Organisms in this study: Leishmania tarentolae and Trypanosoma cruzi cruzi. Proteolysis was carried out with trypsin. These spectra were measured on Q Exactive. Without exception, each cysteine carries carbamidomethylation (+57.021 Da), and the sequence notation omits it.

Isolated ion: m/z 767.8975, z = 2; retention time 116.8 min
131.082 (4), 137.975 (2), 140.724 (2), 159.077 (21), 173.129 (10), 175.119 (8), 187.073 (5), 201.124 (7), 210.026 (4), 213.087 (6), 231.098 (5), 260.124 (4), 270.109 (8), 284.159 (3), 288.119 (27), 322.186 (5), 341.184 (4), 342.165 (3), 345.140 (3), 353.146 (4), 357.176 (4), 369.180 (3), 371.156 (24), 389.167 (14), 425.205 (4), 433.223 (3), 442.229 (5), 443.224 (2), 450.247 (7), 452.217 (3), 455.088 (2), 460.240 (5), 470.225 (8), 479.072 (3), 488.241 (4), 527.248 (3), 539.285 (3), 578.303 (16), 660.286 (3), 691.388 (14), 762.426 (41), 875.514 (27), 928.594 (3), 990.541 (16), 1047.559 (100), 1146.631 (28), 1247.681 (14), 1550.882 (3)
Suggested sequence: TGETVGDIALQQFR
P(correct): 0.99
Runners-up: none
Mods: none | Elemental formula: C66H107N19O23 | Calculated monoisotopic mass: 1533.7787 Da | Precursor mass error: +1.1 ppm | Bonds covered: 12 of 13 | Measured neutral mass: 1533.780 Da
Fragment annotation: 131.082 a2, 159.077 b2, 173.129 int. TV-CO, 175.119 y1, 187.073 int. GE, 201.124 int. TV, 213.087 int. ET-H2O, 231.098 int. ET, 260.124 a3, 270.109 b3-H2O, 288.119 b3, 322.186 y2, 357.176 int. GDIA, 371.156 b4-H2O, 389.167 b4, 433.223 y3-NH3, 450.247 y3, 460.240 a5, 470.225 b5-H2O, 488.241 b5, 527.248 b6-H2O, 578.303 y4, 660.286 b7, 691.388 y5, 762.426 y6, 875.514 y7, 990.541 y8, 1047.559 y9, 1146.631 y10, 1247.681 y11